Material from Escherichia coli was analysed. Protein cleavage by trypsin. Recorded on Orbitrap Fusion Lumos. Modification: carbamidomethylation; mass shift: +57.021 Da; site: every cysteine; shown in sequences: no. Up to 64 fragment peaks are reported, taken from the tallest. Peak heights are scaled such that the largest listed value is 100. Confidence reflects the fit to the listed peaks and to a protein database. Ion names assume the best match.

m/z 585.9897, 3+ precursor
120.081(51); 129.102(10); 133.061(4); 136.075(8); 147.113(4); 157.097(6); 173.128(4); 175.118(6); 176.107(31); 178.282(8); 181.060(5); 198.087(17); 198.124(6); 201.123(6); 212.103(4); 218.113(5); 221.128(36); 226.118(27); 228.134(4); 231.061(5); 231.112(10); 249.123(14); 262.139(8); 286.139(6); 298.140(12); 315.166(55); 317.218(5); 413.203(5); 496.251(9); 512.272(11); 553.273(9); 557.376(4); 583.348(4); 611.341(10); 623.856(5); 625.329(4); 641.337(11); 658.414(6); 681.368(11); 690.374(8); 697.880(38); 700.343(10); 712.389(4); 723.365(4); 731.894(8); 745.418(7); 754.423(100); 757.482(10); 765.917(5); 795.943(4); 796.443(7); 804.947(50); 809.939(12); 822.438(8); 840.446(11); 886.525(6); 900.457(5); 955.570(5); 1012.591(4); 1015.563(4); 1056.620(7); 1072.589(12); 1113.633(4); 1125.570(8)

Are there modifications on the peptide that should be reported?
The answer is no.

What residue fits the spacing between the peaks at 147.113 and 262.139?
Between the peaks lies a gap of 115.026, matching aspartate (D), for which the residue mass is 115.027.

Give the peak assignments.
120.08: immonium F
129.10: y(1)-H2O
147.11: y(1)
173.13: internal SL-CO
198.12: internal PQ-CO
201.12: internal SL
221.13: a(2)
226.12: internal PQ
231.11: b(2)-H2O
249.12: b(2)
262.14: y(2)
496.25: y(4)
553.27: y(5)
641.34: y(11)^2
697.88: y(12)^2
700.34: y(6)
745.42: y(13)-H2O^2
754.42: y(13)^2
795.94: y(14)-H2O^2
796.44: y(14)-H2O^2 iso1
804.95: y(14)^2
900.46: y(8)
1056.62: b(9)
1125.57: y(10)

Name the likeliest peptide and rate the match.
1. FTILRPQSLFGPHDK (99%)

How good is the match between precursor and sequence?
Calculation gives m/z 585.9895, hence an error of +0.3 ppm.